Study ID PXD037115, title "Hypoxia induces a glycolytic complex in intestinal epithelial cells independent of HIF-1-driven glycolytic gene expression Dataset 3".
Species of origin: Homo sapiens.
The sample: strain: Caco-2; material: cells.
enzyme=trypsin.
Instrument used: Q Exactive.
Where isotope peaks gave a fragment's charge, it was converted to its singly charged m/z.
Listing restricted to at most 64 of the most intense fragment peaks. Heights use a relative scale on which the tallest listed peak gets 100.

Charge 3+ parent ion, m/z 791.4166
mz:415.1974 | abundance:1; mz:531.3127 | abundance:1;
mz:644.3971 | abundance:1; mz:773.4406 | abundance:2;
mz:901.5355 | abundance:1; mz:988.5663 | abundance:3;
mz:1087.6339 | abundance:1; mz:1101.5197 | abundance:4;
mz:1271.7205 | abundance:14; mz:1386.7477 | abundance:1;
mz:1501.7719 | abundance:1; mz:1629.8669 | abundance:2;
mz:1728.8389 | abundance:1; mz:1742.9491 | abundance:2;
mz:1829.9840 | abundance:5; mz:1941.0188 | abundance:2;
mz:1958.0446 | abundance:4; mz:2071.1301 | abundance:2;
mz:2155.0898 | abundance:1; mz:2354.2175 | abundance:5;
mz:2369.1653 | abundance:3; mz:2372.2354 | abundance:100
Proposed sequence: N[-17.0265]GFIQSLKDDPSVSKEILAEAK (0.65)
Precursor neutral mass: 2371.228 Da
What each peak is:
| m/z | ion |
|---|---|
| 2372.2354 | p |
| 1271.7205 | y12 |
| 1829.9840 | y17 |
| 1958.0446 | y18 |
| 1101.5197 | b10 |
| 988.5663 | y9 |
| 773.4406 | y7 |
| 2071.1301 | y19 |
| 1941.0188 | y18-NH3 |
| 1629.8669 | y15 |
| 1742.9491 | y16 |
| 901.5355 | y8 |
| 2155.0898 | b20 |
| 415.1974 | b4 |
| 1728.8389 | b16 |
| 1501.7719 | y14 |
| 644.3971 | y6 |
| 531.3127 | y5 |
| 1386.7477 | y13 |
| 1087.6339 | y10 |